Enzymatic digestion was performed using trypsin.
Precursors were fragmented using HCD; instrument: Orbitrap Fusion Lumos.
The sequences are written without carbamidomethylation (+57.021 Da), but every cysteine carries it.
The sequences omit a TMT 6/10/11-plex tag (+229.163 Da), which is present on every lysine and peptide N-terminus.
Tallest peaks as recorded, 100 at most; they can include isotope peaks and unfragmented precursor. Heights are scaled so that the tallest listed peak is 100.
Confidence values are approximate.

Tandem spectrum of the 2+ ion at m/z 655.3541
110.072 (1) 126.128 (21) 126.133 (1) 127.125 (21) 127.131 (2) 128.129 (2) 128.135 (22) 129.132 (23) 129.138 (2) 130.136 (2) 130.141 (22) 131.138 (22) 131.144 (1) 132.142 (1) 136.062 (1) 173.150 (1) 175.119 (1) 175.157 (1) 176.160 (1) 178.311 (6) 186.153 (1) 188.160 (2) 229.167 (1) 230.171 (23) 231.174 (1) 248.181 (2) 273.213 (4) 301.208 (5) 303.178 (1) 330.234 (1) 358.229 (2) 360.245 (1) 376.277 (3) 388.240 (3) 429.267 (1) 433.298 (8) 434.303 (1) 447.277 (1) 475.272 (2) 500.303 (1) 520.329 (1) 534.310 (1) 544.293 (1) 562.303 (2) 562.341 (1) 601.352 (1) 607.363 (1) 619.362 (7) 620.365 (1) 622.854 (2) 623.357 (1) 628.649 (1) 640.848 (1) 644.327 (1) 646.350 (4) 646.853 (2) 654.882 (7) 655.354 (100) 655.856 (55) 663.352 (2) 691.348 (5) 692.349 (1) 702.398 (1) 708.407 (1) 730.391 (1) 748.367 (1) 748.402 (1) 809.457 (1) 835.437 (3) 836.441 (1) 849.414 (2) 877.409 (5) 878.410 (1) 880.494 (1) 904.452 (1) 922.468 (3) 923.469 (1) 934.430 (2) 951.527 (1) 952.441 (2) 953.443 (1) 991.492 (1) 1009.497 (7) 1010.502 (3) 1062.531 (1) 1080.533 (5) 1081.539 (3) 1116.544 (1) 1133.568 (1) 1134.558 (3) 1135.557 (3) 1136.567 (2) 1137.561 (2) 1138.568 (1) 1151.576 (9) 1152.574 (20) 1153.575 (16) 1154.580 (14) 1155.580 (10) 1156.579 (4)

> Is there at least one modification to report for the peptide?
No, none to report.

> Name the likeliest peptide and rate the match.
ASSSEGEGK 99%

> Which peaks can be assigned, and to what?
126.128 tag reporter, 126.133 tag reporter, 127.125 tag reporter, 127.131 tag reporter, 128.129 tag reporter, 128.135 tag reporter, 129.132 tag reporter, 129.138 tag reporter, 130.136 tag reporter, 130.141 tag reporter, 131.138 tag reporter, 131.144 tag reporter, 132.142 tag reporter 13C, 230.171 cleaved tag, 231.174 cleaved tag 13C, 273.213 a1, 301.208 b1, 360.245 a2, 376.277 y1, 388.240 b2, 433.298 y2, 434.303 y2 13C, 447.277 a3, 475.272 b3, 534.310 a4, 544.293 b4-H2O, 562.303 b4, 562.341 y3, 601.352 y4-H2O, 619.362 y4, 620.365 y4 13C, 646.350 prec-H2O(2+), 646.853 prec-H2O(2+) 13C, 655.354 prec(2+), 655.856 prec(2+) 13C, 663.352 a5, 691.348 b5, 692.349 b5 13C, 730.391 y5-H2O, 748.367 b6, 748.402 y5, 835.437 y6, 836.441 y6 13C, 849.414 a7, 877.409 b7, 878.410 b7 13C, 904.452 y7-H2O, 922.468 y7, 923.469 y7 13C, 934.430 b8, 991.492 y8-H2O, 1009.497 y8, 1010.502 y8 13C
Apparently also in the isolation window: QAATTSSGK (2+), giving 429.267 b2, 500.303 b3, 520.329 y3, 607.363 y4, 702.398 b5, 708.407 y5, 809.457 y6, 880.494 y7, 951.527 y8